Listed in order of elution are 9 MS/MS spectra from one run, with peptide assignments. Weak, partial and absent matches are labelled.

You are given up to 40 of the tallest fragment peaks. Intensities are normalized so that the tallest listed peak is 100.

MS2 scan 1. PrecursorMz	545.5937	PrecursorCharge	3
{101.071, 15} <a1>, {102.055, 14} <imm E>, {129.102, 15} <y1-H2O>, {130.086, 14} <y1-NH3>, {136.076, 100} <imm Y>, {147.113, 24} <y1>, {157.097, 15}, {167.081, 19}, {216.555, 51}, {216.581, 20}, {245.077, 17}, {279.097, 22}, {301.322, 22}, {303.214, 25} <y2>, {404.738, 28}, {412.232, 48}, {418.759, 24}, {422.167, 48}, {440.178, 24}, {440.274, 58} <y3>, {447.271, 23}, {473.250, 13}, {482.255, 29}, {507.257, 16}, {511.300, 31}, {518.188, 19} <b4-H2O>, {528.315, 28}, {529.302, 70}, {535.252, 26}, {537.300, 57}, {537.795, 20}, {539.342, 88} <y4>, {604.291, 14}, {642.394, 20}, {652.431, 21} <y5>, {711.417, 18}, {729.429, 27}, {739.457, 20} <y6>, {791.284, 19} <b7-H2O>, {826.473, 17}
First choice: QEYDESGSSIVHRK (0.75)

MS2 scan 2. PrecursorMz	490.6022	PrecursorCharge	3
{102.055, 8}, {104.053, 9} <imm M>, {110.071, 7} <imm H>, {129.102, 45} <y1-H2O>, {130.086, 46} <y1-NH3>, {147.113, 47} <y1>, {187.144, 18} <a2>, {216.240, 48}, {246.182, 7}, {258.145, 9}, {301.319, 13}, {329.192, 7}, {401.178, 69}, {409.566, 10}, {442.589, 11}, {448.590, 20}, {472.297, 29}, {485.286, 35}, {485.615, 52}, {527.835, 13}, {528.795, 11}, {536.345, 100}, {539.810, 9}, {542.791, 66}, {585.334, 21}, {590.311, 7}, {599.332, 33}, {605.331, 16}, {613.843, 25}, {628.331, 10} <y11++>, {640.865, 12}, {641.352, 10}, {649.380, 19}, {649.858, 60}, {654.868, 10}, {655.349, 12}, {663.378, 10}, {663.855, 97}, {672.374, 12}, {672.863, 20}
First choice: TLQRN(deam)GLMLHTGK (0.40)

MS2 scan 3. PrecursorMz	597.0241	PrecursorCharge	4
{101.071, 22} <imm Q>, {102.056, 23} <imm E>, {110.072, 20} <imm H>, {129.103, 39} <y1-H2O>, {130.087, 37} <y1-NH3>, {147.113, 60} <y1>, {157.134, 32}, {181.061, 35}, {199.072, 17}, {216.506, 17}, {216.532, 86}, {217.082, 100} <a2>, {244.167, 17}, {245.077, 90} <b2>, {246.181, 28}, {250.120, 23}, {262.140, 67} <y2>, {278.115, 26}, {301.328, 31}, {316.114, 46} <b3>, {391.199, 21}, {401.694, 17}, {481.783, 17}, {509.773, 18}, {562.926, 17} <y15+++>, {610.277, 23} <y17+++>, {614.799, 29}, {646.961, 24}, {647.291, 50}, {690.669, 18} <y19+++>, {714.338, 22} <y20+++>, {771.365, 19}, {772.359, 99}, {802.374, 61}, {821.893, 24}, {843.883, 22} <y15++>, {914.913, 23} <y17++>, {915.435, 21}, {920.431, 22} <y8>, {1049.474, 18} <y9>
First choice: N(deam)EAIQAAHDSVAQEGQCRVDDK (0.90)

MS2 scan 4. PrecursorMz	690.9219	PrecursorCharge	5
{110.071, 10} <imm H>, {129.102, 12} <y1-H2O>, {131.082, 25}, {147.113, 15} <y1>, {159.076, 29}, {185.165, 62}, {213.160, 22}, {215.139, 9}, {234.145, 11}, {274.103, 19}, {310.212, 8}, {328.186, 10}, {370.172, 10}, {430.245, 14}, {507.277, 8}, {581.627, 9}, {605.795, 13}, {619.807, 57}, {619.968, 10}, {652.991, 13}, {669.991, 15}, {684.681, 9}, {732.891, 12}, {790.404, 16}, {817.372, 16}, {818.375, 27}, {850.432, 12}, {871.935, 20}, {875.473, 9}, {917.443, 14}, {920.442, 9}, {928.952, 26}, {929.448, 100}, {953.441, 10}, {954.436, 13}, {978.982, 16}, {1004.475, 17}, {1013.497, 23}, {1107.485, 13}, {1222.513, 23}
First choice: SREESSGEGSGVEILANRPYTDGPGGN(deam)GQYTHK (0.30); else SREESSGEGSGVEILAN(deam)RPYTDGPGGNGQYTHK (0.05)
These differ only in where the modification sits.

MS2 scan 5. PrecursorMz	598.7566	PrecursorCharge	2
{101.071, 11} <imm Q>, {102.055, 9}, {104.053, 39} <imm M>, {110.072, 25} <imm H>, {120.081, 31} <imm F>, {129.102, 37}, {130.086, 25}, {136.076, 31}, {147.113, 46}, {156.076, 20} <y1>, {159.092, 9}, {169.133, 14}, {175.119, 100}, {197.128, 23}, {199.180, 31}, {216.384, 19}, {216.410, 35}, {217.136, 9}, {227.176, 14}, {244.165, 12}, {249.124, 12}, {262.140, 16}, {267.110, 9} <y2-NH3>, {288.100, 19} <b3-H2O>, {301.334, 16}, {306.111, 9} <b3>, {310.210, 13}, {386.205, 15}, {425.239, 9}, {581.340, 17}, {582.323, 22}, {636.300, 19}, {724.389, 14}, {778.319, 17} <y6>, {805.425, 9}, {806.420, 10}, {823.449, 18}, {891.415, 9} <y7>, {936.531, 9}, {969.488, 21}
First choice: SSMLFDTMQH (0.65)

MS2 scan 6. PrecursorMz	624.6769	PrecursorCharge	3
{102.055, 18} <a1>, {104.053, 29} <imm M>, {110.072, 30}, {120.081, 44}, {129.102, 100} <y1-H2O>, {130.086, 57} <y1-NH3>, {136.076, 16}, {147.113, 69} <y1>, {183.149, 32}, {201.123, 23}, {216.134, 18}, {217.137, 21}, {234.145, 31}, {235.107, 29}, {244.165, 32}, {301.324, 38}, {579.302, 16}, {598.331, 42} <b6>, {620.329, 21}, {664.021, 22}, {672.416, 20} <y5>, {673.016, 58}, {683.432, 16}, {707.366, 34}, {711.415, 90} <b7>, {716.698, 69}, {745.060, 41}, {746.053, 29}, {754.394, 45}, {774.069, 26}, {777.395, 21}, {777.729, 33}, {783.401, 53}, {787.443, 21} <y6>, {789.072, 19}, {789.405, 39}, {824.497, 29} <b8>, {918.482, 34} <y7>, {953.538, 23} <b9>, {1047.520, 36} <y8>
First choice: ERLGAALIEMDQQLRK at M+1 (0.90)

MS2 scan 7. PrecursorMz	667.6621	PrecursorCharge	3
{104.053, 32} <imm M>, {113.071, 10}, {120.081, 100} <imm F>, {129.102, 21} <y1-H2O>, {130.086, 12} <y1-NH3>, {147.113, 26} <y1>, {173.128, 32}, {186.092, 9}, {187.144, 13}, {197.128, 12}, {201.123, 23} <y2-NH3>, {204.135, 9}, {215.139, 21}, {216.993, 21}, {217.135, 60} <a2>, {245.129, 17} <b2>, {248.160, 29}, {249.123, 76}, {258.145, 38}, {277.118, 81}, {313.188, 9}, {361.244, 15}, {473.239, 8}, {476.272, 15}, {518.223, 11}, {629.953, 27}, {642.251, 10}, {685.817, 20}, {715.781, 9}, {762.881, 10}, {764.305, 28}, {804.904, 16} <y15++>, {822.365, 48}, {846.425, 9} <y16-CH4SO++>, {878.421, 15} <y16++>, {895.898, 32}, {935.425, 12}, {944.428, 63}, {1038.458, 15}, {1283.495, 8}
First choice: MLM(ox)GEVMREAAFSLAEAK at M+1 (0.60)

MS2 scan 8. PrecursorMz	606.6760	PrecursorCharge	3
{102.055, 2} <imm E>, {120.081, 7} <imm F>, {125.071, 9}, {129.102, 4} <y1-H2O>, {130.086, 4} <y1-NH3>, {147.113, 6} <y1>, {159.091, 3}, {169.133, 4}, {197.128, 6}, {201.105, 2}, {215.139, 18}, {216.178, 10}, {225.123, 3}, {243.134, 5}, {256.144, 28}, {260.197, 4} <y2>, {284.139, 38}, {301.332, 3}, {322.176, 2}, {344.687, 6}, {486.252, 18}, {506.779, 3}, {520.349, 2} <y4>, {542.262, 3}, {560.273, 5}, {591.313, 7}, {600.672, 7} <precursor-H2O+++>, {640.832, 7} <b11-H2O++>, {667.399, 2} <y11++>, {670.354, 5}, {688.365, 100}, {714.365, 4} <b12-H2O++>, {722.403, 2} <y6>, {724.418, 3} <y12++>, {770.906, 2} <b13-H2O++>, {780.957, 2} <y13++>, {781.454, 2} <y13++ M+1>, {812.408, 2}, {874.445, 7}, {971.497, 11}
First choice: QEINQRLTLSDFLIK (0.90)

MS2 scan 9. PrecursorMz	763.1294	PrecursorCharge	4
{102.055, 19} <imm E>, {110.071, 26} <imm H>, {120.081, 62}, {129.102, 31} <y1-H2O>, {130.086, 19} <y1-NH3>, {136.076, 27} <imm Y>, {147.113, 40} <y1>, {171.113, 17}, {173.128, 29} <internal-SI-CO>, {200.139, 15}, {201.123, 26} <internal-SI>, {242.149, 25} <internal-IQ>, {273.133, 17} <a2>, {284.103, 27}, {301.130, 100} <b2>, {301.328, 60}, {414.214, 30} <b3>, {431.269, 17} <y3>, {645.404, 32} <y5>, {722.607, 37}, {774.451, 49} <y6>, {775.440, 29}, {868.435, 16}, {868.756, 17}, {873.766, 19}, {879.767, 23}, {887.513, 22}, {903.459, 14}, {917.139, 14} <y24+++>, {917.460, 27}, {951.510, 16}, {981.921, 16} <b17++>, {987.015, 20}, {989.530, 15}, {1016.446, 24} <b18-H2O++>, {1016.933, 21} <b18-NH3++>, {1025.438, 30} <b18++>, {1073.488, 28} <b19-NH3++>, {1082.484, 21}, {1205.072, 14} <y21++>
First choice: YHIQVCTTTPCM(ox)LRD(-h2o)SDSILETLQRK (0.10); else YHIQVCTTTPCM(ox)LRDSD(-h2o)SILETLQRK (0.10); else YHIQVCT(-h2o)TTPCM(ox)LRDSDSILETLQRK (0.05); else YHIQVCTT(-h2o)TPCM(ox)LRDSDSILETLQRK (0.05)
These differ only in where the modification sits.

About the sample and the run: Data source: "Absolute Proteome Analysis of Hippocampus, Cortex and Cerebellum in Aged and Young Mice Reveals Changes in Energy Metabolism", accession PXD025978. Sample species: Mus musculus. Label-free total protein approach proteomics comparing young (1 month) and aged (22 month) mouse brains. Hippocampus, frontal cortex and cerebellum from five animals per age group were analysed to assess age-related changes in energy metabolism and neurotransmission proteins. The sample: strain: C57BL/10J; extract: SDS lysate, MED FASP LysC and trypsin digest. Enzyme used for proteolysis: trypsin. Instrument = Q Exactive HF; fragmentation = HCD.